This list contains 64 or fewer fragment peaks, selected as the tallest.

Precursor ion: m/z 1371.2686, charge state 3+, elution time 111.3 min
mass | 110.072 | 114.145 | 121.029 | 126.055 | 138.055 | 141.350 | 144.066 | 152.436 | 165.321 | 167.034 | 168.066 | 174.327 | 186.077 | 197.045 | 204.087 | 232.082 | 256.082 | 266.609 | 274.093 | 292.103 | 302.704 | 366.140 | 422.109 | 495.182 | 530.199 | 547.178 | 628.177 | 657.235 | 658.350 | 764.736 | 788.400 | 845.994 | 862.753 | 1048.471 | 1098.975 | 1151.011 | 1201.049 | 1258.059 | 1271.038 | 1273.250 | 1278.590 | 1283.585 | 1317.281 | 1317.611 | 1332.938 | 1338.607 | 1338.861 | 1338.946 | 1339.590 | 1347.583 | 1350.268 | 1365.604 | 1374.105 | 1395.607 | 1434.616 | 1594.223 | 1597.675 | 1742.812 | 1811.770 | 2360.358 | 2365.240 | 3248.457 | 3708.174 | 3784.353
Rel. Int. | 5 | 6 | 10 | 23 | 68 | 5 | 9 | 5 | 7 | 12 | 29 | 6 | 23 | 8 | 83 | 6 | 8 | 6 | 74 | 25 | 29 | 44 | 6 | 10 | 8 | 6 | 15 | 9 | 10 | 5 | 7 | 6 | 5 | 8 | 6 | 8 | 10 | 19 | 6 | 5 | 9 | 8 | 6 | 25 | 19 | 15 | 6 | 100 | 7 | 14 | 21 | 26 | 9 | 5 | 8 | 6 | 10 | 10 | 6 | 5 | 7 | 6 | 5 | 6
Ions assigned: 658.350 = y6 | 1048.471 = y9 | 1347.583 = y12 | 1434.616 = y13 | 1597.675 = y14 | 1811.770 = y16 | 1395.607 = y25 2+ | 1594.223 = y30 2+ | 1742.812 = y33 2+ | 1278.590 = y36 3+ | 628.177 = b5 | 1151.011 = b22 2+ | 1258.059 = b24 2+ | 1339.590 = b25 2+ | 1283.585 = y12-CH4SO | 530.199 = b5-H3PO4 | 788.400 = b16-H3PO4 2+ | 1374.105 = b26-H2O 2+ | 1338.607 = prec-H3PO4 3+ | 110.072 = immonium H
Best match: [Gln->pyro-Glu]-QS[Phospho]PDHPTVGAGVLHITENGPTEVDYSPSDM[Oxidation]QDSSLSHK (fairly high)
Mods: cyclisation to pyroglutamate on the N-terminus, phosphorylation on S2 and oxidation on M30; Molecular formula: C170H260N47O68PS; Calculated monoisotopic mass: 4110.7790 Da; Precursor mass error: +1.2 ppm; Intensity explained: 19%; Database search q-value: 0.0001; Species: Homo sapiens; Observed mass: 4110.784 Da; Residues whose order the peaks leave open: Q1-S2, P3-H5, P6-V8, G9-L13, H14-E22, V23-D24, P27-D29, M30-D32, S33-K38

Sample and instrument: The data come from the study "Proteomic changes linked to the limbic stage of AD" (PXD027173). The biological source of the sample is Homo sapiens. Recorded for this sample: material: brain tissue, hippocampal formation; clinical group: Alzheimer's disease (Braak stage III-IV); extract: Fe(III)-IMAC phosphopeptide enrichment. The protease here was trypsin. MS/MS on Q Exactive HF, fragmentation by HCD.